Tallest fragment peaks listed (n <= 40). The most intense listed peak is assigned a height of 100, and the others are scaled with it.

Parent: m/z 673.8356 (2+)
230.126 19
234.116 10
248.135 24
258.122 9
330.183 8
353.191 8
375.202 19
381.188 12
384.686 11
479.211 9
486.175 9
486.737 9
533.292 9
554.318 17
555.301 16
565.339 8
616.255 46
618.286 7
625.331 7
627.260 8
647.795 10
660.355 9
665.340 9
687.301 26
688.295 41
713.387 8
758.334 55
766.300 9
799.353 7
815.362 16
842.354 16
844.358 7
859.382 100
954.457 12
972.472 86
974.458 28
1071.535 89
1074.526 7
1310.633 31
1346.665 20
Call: QFVLTAAHC(cam)SGR
Match confidence: 99%
Mods: carbamidomethylation on C9; Error: +0.4 ppm; Share of listed intensity explained: 59%; Bond coverage: 6 of 11; Protein: Mast cell protease 4 (Mcpt4, Q3UN88); Species: Mus musculus
Fragment ions:
y8+	859.382
y10+	1071.535
y9+	972.472
y7+	758.334
y5+	616.255
y6+	687.301
p+	1346.665
b3+	375.202
y8-NH3+	842.354
internal TAAH	381.188
y9-H2O+	954.457
y9++	486.737
b2-H2O+	258.122

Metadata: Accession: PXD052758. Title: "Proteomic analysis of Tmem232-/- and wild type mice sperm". Derived from Mus musculus. The digestion used trypsin. The measurements were made on timsTOF Pro. Multiply charged fragments may be listed at their singly charged m/z, since the data were charge-deconvoluted.